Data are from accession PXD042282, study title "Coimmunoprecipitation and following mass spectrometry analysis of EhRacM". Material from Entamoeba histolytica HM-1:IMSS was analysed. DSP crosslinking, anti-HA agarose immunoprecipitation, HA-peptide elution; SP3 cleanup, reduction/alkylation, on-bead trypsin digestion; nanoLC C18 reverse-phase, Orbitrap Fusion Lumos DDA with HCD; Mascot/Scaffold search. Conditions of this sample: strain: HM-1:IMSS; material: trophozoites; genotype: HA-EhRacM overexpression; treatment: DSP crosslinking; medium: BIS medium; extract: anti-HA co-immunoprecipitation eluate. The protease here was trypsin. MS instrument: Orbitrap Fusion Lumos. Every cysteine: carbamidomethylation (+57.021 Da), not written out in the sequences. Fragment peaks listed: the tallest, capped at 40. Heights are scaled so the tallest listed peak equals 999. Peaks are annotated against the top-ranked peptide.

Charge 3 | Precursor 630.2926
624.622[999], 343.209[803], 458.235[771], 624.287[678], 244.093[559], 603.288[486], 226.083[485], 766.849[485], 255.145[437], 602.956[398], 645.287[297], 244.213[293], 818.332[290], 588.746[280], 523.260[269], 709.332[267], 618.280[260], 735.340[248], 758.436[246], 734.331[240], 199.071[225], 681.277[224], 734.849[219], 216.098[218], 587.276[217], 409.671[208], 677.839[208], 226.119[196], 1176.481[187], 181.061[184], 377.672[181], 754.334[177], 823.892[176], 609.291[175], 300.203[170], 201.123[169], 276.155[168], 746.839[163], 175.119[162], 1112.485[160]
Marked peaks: y2 +EK 276.155, y5 +EEM(+15.99) 681.277, y6 +H 818.332, y6^2 409.671, y9 +TQE 1176.481, y9^2 588.746, y10^2 +L 645.287, y11^2 +K 709.332, y12^2 +D 766.849, y14^3 +NL 587.276, b2 +EN 244.093, y6-64 754.334, y6-64^2 377.672, y9-64 1112.485, y12-64^2 734.849, b2-18 226.083, a2 216.098, parent-18^3 624.287, parent-17^3 624.622
Potential peptides:
- ENLDKLTQEHEEM(+15.99)EK: firm
Modifications: oxidation on M13
Molecular formula: C77H125N21O32S
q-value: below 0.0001
Source protein: Myosin heavy chain (EHI_140720, C4M3P4)
Protein positions: 672-686
Protein's organism: Entamoeba histolytica